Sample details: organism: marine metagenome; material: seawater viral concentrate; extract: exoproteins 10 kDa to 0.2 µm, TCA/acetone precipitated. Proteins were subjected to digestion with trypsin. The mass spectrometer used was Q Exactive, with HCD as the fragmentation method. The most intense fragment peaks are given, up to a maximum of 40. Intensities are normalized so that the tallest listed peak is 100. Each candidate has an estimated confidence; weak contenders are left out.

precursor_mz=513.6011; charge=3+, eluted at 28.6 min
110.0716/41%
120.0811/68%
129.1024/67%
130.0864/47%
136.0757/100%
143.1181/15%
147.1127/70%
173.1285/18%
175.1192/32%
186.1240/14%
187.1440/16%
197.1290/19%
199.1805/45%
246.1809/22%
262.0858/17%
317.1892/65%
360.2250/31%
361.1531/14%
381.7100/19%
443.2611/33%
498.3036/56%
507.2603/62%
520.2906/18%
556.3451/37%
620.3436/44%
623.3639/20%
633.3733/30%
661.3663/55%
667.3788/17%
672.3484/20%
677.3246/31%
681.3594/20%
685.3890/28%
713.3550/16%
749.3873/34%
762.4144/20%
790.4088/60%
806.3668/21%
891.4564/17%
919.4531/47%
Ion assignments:
129.1024  y1-18
130.0864  y1-17
136.0757  imm Y
147.1127  y1
199.1805  a2
246.1809  y2
262.0858  internal M[+15.9949]N
360.2250  y3
361.1531  internal M[+15.9949]NV
443.2611  y4-64
498.3036  b4
507.2603  y4
556.3451  y5-64
620.3436  y5
633.3733  a5
661.3663  b5
681.3594  y11-64^2
685.3890  y6-64
713.3550  y11^2
749.3873  y6
762.4144  a6
790.4088  b6
891.4564  a7
919.4531  b7
Shortlist:
- LLRDYQ[+0.9840]ELM[+15.9949]NVK (very high, 99%)
PTMs: deamidation on Q6 and oxidation on M9 | Monoisotopic mass: 1537.7810 Da | Matched intensity: 69% | Bonds covered: 9 of 11 | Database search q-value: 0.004 | Residues whose order the peaks leave open: L2-D4